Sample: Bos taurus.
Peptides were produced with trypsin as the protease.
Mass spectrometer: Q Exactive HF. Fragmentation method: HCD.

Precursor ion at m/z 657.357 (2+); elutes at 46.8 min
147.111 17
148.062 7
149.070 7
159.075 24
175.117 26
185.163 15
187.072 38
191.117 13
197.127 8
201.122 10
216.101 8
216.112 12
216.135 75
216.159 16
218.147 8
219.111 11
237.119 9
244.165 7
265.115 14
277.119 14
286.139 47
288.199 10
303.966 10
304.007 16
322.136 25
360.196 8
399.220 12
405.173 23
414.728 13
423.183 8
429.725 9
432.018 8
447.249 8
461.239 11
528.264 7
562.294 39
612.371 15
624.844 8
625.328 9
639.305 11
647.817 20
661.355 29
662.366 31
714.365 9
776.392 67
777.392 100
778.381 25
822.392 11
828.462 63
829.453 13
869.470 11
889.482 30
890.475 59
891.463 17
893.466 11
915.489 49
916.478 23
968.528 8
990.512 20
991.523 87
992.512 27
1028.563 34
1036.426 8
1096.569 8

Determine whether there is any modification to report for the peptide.
Nope.

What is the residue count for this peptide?
Residues: 13.

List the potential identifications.
1. DAVLSPVNANVSK: firm

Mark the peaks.
| m/z | ion |
|---|---|
| 147.111 | y1 |
| 159.075 | a2 |
| 187.072 | b2 |
| 216.135 | y2-H2O |
| 286.139 | b3 |
| 399.220 | b4 |
| 414.728 | y8 2+ |
| 447.249 | y4 |
| 714.365 | y7-NH3 |
| 828.462 | y8 |
| 915.489 | y9 |
| 1028.563 | y10 |

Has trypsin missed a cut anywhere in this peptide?
No site was missed.

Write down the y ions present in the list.
y1, y4, y8, y9 and y10.

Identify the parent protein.
Multiple PDZ domain protein (MPDZ, A0A3Q1LKW6), residues 478 to 490.

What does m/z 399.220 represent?
The ion observed at m/z 399.220 is b4. It represents the first 4 residues (DAVL), charge 1+.